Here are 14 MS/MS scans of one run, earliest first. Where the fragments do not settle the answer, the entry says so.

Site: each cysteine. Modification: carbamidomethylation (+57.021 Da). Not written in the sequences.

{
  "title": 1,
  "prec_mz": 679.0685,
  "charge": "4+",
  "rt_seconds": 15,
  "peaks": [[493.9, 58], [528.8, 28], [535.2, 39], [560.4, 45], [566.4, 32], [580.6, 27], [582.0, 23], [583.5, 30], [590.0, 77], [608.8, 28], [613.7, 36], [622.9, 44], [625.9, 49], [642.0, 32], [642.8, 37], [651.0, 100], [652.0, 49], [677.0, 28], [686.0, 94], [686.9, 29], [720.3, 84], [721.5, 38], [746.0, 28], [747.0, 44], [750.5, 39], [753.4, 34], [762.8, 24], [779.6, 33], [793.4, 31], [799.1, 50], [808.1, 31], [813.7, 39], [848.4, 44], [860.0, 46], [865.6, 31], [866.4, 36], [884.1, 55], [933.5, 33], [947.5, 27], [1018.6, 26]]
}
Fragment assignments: y13++ (686.0), y7 (720.3), b9++ (493.9), b16++ (884.1), y8 (848.4), y5 (535.2), y7 13C (721.5), b17++ (933.5), y15++ (808.1), y13-H2O++ (677.0), y9 (947.5), y10 (1018.6)
First choice: HHEASTHADISR(cit)HSQAVQGQSEGSR, 25%; alternatively HHEASTHADISRHSQ(deam)AVQGQSEGSR, 15%; alternatively none of these, 60%

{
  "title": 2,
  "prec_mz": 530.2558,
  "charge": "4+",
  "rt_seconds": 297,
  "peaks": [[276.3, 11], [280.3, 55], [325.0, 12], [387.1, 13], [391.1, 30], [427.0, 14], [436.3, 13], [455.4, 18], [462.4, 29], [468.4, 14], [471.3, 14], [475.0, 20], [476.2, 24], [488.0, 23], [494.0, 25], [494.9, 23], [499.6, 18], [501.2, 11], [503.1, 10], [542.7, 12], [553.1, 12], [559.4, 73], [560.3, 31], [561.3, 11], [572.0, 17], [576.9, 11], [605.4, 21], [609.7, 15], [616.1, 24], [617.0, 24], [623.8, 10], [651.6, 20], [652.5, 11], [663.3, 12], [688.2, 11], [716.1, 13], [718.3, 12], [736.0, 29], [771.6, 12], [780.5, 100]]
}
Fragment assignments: none
First choice: unassigned

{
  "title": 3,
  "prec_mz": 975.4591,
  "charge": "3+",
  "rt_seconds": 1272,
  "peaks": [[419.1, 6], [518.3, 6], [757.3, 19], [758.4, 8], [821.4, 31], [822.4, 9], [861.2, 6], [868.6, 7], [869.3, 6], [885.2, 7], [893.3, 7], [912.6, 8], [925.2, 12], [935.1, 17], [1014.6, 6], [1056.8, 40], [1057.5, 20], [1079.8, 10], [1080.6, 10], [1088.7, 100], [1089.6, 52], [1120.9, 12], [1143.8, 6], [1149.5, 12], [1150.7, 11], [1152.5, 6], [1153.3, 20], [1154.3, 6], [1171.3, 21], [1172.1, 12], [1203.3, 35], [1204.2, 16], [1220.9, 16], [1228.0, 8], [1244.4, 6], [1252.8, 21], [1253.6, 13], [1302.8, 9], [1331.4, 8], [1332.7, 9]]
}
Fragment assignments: none
First choice: no reliable match

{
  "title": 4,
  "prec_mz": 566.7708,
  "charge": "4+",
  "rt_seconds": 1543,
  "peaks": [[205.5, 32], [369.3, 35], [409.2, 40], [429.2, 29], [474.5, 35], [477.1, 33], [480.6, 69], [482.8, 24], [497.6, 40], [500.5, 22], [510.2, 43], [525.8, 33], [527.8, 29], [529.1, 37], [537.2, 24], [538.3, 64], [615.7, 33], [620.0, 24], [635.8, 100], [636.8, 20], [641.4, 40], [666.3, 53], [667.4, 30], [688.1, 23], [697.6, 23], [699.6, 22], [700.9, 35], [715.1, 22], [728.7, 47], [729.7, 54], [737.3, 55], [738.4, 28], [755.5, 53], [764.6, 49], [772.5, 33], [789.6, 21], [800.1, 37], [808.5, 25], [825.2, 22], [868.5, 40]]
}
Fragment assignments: b12++ (635.8), y4 (538.3), y6 (737.3), y5 (666.3), b14++ (764.6), b13++ (728.7), y15++ (868.5), y3 (409.2), b15++ (800.1), b5 (529.1), y6++ (369.3), y5 13C (667.4), y6 13C (738.4), y7 (808.5), b19+++ or y19-H2O+++ (697.6), y13++ (789.6)
First choice: RATTVTGTPCQD(-h2o)WAAQEPHR, 35%; alternatively RATTVTGT(-h2o)PCQDWAAQEPHR, 25%; alternatively RATTVT(-h2o)GTPCQDWAAQEPHR, 20%; alternatively none of these, 20%

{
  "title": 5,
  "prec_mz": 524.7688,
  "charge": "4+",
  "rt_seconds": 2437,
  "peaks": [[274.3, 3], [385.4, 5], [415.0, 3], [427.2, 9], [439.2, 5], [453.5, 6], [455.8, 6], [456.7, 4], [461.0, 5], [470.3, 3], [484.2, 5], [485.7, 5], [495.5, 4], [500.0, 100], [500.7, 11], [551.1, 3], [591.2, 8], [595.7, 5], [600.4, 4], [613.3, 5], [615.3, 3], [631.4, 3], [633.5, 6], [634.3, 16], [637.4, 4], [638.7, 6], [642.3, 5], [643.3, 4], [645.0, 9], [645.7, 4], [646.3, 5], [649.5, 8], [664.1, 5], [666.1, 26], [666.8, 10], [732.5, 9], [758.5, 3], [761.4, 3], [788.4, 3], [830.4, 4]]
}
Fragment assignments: y8++ or b9++ (500.0), y16+++ (634.3), y11++ or y17+++ (666.8), b13++ (732.5), b8++ (427.2), y15+++ (591.2), y5-H2O (615.3)
First choice: VPEARPN(deam)SM(ox)VVEHPEFLK, 35%; alternatively none of these, 65%

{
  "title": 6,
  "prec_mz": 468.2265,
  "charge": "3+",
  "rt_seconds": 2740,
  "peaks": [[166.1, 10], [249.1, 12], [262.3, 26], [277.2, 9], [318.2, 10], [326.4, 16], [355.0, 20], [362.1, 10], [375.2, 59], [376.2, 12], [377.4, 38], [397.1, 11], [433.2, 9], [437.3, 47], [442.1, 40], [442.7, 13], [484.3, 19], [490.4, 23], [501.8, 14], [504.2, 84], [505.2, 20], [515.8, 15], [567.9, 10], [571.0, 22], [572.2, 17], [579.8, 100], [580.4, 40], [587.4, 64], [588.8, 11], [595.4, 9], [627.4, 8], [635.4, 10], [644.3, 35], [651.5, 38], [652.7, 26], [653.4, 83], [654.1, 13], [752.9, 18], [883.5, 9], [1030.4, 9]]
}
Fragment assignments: y10++ (579.8), b5 (504.2), y3 (375.2), y5 (651.5), y2 (262.3), b5 13C (505.2), b6++ or y5++ (326.4), y3 13C (376.2)
First choice: NMSGNFTYIIDK, 99%
Monoisotopic mass: 1401.6599 Da
Cleavages seen: 5 of 11
Termini: one end was not made by the enzyme
Order not shown by the fragments: N1-M2, S3-N5, F6-T7, Y8-I9, D11-K12

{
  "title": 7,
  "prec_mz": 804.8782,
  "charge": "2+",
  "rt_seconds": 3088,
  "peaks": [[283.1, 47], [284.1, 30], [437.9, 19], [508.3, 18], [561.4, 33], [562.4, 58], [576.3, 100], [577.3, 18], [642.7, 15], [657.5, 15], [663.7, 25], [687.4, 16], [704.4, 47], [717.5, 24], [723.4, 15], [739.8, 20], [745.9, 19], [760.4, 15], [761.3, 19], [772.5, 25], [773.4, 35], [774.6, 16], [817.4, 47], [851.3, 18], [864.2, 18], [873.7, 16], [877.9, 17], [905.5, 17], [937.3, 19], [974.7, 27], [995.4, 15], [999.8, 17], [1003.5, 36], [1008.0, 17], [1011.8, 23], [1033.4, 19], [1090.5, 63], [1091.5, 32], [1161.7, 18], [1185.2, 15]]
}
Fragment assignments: y5 (576.3), y9 (1090.5), y7 (817.4), y6 (704.4), y8 (1003.5), y9 13C (1091.5), y14++ (761.3), b10 (1033.4), y5 13C (577.3), b9 (905.5)
First choice: SGS(fo)STASWIQNVDTK, 30%; alternatively SGSS(fo)TASWIQNVDTK, 25%; alternatively (fo)-SGSSTASWIQNVDTK, 15%; alternatively S(fo)GSSTASWIQNVDTK, 10%; alternatively none of these, 20%

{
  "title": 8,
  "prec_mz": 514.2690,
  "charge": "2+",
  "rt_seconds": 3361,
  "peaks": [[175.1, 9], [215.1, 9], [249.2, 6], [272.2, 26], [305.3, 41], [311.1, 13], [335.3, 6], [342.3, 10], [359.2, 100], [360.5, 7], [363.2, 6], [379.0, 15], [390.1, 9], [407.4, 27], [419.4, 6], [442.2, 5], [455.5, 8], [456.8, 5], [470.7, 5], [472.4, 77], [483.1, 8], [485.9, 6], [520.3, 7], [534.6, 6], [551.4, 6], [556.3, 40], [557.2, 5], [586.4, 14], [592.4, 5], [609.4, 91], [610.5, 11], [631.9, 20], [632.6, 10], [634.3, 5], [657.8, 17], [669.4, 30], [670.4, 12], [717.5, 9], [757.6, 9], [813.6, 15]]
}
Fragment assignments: y3 (359.2), y5 (609.4), y4 (472.4), y5++ (305.3), b5 (556.3), b6 (669.4), y7++ (407.4), b3 (272.2), y6++ (379.0), b6 13C (670.4), y5 13C (610.5), y3-NH3 (342.3), b2 (215.1), y1 (175.1), b6++ (335.3), b4 (419.4), b5 13C (557.2), y8++ (456.8), y5-NH3 (592.4)
First choice: (fo)-SVGFHLPSR, 85%; alternatively none of these, 15%
Monoisotopic mass: 1026.5247 Da
Cleavages seen: 7 of 8
Order not shown by the fragments: P7-S8

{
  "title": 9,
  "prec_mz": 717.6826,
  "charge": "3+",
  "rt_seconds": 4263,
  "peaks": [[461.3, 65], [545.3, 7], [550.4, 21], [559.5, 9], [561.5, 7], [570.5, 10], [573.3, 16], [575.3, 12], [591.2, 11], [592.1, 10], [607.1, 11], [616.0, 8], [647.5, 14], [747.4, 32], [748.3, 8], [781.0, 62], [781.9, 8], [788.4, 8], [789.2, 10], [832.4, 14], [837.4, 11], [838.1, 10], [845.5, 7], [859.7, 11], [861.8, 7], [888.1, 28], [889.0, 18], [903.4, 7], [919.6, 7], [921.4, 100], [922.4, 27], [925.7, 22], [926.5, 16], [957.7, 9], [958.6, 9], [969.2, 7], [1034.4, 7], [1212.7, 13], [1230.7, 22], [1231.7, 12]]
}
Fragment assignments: y8 (921.4), y8++ (461.3), y13++ (781.0), b6 (747.4), b15++ or y15++ (888.1), y8 13C (922.4), b10 (1230.7), b9-H2O++ (550.4), b5-H2O (573.3), b10-H2O (1212.7), b10 13C (1231.7), b14++ (859.7), b5 (591.2), y14++ (837.4), b9++ (559.5), b8 (957.7), b6 13C (748.3), b10++ (616.0), y8-H2O (903.4), y9 (1034.4), y5-H2O (545.3)
First choice: (fo)-YGQTIRPICLPCTEGTTR, 40%; alternatively none of these, 60%

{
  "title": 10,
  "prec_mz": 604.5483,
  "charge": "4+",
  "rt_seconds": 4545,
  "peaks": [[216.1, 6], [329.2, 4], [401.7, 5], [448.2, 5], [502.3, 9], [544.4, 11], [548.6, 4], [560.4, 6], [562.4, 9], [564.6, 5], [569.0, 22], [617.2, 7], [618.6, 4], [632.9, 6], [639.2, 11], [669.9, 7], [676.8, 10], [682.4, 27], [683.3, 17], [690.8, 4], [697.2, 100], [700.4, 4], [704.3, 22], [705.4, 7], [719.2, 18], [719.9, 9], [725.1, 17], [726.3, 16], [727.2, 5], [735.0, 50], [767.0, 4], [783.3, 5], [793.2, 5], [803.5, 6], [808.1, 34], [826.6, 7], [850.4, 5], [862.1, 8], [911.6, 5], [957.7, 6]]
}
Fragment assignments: y15++ (808.1), y6 (682.4), y11++ (562.4), y8 (826.6), y2-H2O (216.1), y4 (448.2), b7-NH3 (783.3), y3-H2O (329.2)
First choice: QQATQGWINTYPLSSGM(ox)STISK at M+1, 55%; alternatively none of these, 45%

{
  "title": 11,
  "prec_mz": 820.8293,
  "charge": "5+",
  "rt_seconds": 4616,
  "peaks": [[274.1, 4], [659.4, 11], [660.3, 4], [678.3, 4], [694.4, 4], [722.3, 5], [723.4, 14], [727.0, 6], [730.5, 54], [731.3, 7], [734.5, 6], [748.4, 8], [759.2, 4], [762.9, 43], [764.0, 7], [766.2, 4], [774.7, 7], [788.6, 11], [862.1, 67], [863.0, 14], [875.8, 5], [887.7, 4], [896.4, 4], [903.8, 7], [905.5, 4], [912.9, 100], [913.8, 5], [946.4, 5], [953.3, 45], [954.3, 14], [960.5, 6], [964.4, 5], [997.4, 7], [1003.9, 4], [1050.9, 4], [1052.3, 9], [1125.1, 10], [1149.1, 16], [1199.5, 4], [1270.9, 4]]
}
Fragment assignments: y12++ (723.4), y18+++ (722.3), b6 (678.3)
First choice: FGFVNLGPIFPDGQYFHLRHRGVVQQSLTPHWGHR, 20%; alternatively ESLEHTLEETKARYSSQLAN(-nh3)LQSLLSSLEAQLMQIR, 15%; alternatively ESLEHTLEETKARYSSQLANLQSLLSSLEAQ(-nh3)LMQIR, 10%; alternatively ESLEHTLEETKARYSSQLANLQ(-nh3)SLLSSLEAQLMQIR, 5%; alternatively none of these, 50%

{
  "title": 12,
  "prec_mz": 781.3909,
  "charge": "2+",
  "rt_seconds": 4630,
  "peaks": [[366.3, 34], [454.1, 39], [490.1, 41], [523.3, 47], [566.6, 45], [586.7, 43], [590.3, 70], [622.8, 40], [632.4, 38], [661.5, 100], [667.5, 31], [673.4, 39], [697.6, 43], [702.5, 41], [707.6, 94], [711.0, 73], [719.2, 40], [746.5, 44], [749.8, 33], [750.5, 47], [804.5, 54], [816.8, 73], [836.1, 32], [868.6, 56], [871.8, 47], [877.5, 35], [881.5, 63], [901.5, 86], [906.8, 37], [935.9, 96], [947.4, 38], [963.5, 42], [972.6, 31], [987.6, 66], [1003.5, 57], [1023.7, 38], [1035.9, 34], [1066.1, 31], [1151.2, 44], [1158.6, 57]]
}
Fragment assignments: b8 (901.5), y5 (590.3), b10 (1158.6), y9 (1003.5), y10++ (566.6), y11++ (622.8), b9 (972.6)
First choice: FAVLQENVAWGN(deam)GR, 90%
Monoisotopic mass: 1560.7685 Da
Cleavages seen: 6 of 13
Order not shown by the fragments: F1-V3, E6-V8, G11-R14

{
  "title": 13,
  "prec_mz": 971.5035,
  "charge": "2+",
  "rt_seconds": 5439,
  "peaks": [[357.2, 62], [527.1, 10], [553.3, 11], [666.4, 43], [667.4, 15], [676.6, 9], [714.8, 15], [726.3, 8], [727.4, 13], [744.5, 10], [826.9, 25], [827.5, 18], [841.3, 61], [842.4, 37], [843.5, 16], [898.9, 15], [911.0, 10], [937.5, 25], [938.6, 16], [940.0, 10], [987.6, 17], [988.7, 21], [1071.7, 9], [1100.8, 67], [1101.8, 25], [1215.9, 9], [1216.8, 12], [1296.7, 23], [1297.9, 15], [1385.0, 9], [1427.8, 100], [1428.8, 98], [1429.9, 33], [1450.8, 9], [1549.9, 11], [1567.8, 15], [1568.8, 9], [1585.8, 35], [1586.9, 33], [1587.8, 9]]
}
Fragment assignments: y13 (1427.8), y13 13C (1428.8), y10 (1100.8), y3 (357.2), b14 (1585.8), b14 13C (1586.9), y15++ (826.9), y10 13C (1101.8), b8-H2O (937.5), y9 (987.6), b8-H2O 13C (938.6), b14-H2O (1567.8), y13++ (714.8), b6 (727.4), y11 (1215.9), b14-H2O 13C (1568.8)
First choice: (fo)-TCPKPDDLPFSTVVPLK, 80%; alternatively none of these, 20%

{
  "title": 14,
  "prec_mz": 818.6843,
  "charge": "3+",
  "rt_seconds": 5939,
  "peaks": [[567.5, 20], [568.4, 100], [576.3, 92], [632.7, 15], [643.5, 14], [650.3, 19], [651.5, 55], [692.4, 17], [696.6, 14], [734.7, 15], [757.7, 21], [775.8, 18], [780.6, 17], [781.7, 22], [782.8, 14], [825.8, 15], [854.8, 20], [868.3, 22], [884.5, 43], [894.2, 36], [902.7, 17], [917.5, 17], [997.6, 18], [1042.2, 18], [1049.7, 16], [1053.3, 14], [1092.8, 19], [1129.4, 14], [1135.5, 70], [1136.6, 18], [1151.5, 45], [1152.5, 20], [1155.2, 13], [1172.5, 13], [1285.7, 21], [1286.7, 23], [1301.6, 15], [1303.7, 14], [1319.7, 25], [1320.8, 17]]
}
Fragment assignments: y10++ (576.3), y10 (1151.5), y7 (884.5), b17-H2O++ (894.2), y10 13C (1152.5), y5 (650.3), y8 (997.6), y11++ (632.7), b12 (1303.7), b12-H2O++ (643.5)
First choice: MYSVN(-nh3)GYTFGSLPGLSM(ox)CAEDR, 25%; alternatively MYSVN(-nh3)GYTFGSLP(ox)GLSMCAEDR, 15%; alternatively none of these, 60%

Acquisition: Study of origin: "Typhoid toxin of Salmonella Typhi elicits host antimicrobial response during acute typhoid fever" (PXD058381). The sample originates from Homo sapiens. Sample details: material: blood plasma, immunodepleted of 14 abundant proteins. Enzyme: trypsin. Setup: LTQ Orbitrap Elite, CID. MS2 resolution: low (0.5 m/z tolerance).